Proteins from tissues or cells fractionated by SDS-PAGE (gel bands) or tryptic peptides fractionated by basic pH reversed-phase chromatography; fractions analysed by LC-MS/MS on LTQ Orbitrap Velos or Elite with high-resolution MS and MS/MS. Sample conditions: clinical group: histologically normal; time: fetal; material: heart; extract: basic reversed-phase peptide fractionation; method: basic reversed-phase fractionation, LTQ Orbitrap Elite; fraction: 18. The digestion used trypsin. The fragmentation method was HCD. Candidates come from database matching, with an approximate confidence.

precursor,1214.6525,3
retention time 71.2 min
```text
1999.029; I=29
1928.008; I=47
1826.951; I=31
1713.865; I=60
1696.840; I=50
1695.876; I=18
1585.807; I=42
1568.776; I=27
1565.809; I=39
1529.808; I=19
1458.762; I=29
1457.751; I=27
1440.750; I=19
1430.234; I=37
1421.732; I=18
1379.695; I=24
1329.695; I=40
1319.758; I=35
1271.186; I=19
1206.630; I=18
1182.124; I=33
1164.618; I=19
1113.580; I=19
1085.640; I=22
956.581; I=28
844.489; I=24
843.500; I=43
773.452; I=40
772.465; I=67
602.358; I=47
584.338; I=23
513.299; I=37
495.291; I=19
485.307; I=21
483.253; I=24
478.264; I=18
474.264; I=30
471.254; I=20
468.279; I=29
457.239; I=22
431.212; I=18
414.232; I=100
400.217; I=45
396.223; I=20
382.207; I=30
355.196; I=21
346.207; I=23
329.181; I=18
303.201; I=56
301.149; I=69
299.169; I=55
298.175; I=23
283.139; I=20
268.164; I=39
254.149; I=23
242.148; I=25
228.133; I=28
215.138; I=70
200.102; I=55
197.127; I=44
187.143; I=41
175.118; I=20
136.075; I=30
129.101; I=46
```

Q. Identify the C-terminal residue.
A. It is lysine (K).

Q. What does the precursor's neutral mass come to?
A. 3640.936 Da, from (m/z − 1.00728) × 3.

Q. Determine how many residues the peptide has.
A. It contains 34 residues.

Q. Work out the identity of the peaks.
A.
m/z 346.207: y3 +QAK
m/z 474.264: y4 +Q
m/z 602.358: y5 +K
m/z 772.465: y7 +GL
m/z 843.500: y8 +A
m/z 956.581: y9 +L
m/z 1329.695: y12 +DQ(deam)E
m/z 1457.751: y13 +Q
m/z 1585.807: y14 +Q
m/z 1713.865: y15 +Q
m/z 1826.951: y16 +I
m/z 1928.008: y17 +T
m/z 1999.029: y18 +A
m/z 1113.580: y20++ +LN
m/z 215.138: b2 +LT
m/z 414.232: b4 +AQ
m/z 513.299: b5 +V
m/z 584.338: b6 +A
m/z 129.101: y1-H2O
m/z 329.181: y3-NH3
m/z 457.239: y4-NH3
m/z 1568.776: y14-NH3
m/z 1696.840: y15-NH3
m/z 197.127: b2-H2O
m/z 268.164: b3-H2O
m/z 396.223: b4-H2O
m/z 495.291: b5-H2O
m/z 187.143: a2
m/z 485.307: a5
m/z 200.102: internal AQ
m/z 228.133: internal QV
m/z 242.148: internal IQ
m/z 283.139: internal TAQ-H2O
m/z 299.169: internal AQV
m/z 301.149: internal TAQ
m/z 400.217: internal TAQV
m/z 431.212: internal LTSE
m/z 471.254: internal TIQQ
m/z 1458.762: y13 M+1

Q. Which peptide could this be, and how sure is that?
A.
1) LTAQVASLTSELTTLNATIQQQDQ(deam)ELAGLKQQAK 95%